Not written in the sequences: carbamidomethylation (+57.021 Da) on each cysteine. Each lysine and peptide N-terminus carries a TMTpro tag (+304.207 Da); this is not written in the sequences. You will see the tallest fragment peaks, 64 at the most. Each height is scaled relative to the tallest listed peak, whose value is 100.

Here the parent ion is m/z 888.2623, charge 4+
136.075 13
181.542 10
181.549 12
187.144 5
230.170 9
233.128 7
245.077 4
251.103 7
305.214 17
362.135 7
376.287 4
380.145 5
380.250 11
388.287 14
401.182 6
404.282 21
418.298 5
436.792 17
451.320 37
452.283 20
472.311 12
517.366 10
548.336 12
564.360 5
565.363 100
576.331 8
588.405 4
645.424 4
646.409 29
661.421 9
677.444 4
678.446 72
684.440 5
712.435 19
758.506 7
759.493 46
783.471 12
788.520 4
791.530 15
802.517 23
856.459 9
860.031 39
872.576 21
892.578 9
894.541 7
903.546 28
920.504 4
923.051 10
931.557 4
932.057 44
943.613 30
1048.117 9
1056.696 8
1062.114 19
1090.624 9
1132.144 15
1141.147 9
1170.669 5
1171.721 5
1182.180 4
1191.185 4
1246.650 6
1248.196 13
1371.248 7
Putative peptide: VIELLAIDKDSGPYGTVDYTIINK - high
PTMs: only the fixed ones
Calculated mass: 3549.0163 Da
Matched intensity: 74%
Backbone bonds with an ion: 22 of 23
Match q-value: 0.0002
Taxon: Mus musculus
Annotation: imm. Y (136.075); cleaved tag (305.214); internal DYT-H2O (362.135); a1 (376.287); internal DYT (380.145); b1 (404.282); y1 (451.320); b2 (517.366); y2-NH3 (548.336); y2 (565.363); b3 (646.409); y3-NH3 (661.421); y3 (678.446); b4 (759.493); y4 (791.530); b9++ (802.517); b10++ (860.031); b5 (872.576); y5 (892.578); b11-H2O++ (894.541); b11++ (903.546); b12-H2O++ (923.051); b12++ (932.057); b6 (943.613); b7 (1056.696); b14++ (1062.114); b15++ (1090.624); b16-H2O++ (1132.144); b16++ (1141.147); y7 (1170.669); b8 (1171.721); b17-NH3++ (1182.180); b18++ (1248.196); b20-H2O++ (1371.248)

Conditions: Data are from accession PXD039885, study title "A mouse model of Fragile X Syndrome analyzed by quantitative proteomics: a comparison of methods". Taxonomy: Mus musculus. Sample details: material: cerebellum; tmt mix: wild type and Fmr1 knockout. Proteolysis: trypsin. The peptide ions were fragmented by HCD; the mass spectrometer was Orbitrap Eclipse.